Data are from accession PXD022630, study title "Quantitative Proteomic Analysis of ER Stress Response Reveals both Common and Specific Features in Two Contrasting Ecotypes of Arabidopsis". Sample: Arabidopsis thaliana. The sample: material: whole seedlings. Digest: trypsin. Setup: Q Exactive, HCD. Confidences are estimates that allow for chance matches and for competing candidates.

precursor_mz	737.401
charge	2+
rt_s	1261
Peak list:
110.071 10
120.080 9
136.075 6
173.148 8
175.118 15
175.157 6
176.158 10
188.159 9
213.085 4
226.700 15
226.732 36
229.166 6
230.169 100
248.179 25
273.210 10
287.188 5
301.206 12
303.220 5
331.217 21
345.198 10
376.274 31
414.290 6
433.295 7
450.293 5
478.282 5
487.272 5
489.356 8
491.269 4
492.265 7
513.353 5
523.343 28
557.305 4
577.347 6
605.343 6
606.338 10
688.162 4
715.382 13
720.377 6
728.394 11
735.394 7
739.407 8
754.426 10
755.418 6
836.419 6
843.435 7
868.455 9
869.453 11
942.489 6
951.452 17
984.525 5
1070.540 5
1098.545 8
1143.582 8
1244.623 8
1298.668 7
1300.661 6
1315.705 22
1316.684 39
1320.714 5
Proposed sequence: [TMT6plex]-TFQETDFK[TMT6plex] 0.99
Molecular formula: C62[13C]8H106N12[15N]2O20
Share of listed intensity explained: 42%
Bonds covered: 7 of 7
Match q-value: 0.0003
Precursor neutral mass: 1472.787 Da
Residues the ladder does not order: none
Peak annotations:
* 120.080 = immonium F
* 230.169 = whole tag
* 303.220 = a1+
* 331.217 = b1+
* 376.274 = y1+
* 450.293 = a2+
* 478.282 = b2+
* 523.343 = y2+
* 606.338 = b3+
* 728.394 = precursor-H2O++
* 735.394 = b4+
* 739.407 = y4+
* 836.419 = b5+
* 868.455 = y5+
* 951.452 = b6+
* 1070.540 = a7+
* 1098.545 = b7+
* 1143.582 = y7+